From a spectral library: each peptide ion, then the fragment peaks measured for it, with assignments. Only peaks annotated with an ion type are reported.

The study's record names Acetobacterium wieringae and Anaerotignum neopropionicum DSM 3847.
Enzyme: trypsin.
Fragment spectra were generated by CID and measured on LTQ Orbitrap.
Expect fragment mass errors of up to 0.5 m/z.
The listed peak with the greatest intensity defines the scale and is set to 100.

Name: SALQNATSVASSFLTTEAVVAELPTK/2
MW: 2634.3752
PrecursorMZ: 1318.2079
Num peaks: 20
458.4 11 y4
658.5 31 y6
757.5 18 y7
854.2 15 b9-H2O
856.6 11 y8
925.5 11 b10-H2O
943.3 10 b10
1157.6 31 y11
1246.4 26 b13-H2O
1258.6 47 y12
1371.7 49 y13
1518.8 37 y14
1605.7 39 y15
1692.7 62 y16
1763.8 100 y17
1765.0 18 y17 isotope
1779.8 16 b18
1878.8 27 b19
1949.8 22 y19
1977.7 29 b20
Match confidence: 90%